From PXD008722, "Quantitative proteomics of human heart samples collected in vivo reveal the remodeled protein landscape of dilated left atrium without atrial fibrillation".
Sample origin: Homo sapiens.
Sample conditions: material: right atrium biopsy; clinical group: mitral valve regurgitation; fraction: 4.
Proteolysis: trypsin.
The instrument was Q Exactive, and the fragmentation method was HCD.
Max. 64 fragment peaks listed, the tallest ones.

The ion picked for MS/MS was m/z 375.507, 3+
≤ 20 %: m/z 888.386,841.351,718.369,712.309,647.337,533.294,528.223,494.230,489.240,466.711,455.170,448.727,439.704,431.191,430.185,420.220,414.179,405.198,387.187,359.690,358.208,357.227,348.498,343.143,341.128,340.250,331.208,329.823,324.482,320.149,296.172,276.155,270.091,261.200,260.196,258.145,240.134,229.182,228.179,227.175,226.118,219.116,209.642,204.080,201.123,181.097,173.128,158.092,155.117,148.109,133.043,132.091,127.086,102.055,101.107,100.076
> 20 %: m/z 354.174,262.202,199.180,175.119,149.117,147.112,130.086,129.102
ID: M(ox)VC(cam)ANKEEK
Match probability: 99%
Alternative assignments: n/a
Elemental formula: C44H77N13O17S2 | Organism: Homo sapiens | Measured neutral mass: 1123.499 Da | Order not shown by the fragments: none
Peak identities:
y1 147.112
y1-H2O 129.102
p-CH4SO^3 354.174
y1-NH3 130.086
y3-H2O 387.187
y7^2 439.704
y2-H2O 258.145
y2 276.155
a2 219.116
imm(C(cam)) 133.043
y3 405.198
y7-NH3^2 431.191
b4-CH4SO 414.179
y6 718.369
b3-CH4SO 343.143
y6^2 359.690
imm(E) 102.055
y4 533.294
y8^2 489.240
b5-CH4SO 528.223
y5 647.337
imm(K) 101.107